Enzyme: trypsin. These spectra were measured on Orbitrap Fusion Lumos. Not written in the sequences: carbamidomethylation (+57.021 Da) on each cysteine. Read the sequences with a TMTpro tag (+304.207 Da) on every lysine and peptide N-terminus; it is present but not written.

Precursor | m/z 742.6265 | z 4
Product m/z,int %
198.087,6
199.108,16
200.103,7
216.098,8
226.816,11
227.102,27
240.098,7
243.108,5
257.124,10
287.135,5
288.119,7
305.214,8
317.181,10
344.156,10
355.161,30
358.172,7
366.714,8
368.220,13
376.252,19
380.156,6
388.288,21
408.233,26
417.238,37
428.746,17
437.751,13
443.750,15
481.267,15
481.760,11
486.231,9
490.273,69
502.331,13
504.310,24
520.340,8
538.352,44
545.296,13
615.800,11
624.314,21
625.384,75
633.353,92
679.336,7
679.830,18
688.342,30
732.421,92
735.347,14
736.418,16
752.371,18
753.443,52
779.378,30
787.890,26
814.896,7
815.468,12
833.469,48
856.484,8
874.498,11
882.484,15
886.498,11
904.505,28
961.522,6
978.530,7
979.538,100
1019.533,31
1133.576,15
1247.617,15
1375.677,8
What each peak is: 198.087 int. QS-H2O, 199.108 int. PE-CO, 200.103 int. QA, 216.098 int. QS, 227.102 int. PE, 243.108 int. NQ, 257.124 int. QQ, 287.135 int. AASG, 288.119 int. TAD, 305.214 tag ion, 344.156 int. SGAQ, 355.161 int. QPE, 358.172 int. QAAS, 368.220 y4-H2O^2, 376.252 b1, 481.267 y6-H2O^2, 481.760 y6-NH3^2, 490.273 y6^2, 504.310 b2, 520.340 y2-H2O, 538.352 y2, 545.296 y7-H2O^2, 625.384 y3, 633.353 b3, 732.421 b4, 736.418 y4-NH3, 753.443 y4, 833.469 b5, 874.498 int. PEQSK, 882.484 y5, 886.498 b6-H2O, 904.505 b6, 961.522 y6-H2O, 979.538 y6, 1019.533 b7, 1133.576 b8, 1247.617 b9, 1375.677 b10
Candidates:
1. AQEVTADNNQQAASGAQPEQSKS (confident, 99%)
Modified residues: only the fixed ones | Chemical formula: C109[13C]14H201N33[15N]4O47 | Explained intensity: 71% | Bond coverage: 15 of 22 | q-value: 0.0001 | Measured neutral mass: 2966.477 Da | Stretches of unproven order: Q11-Q17, K22-S23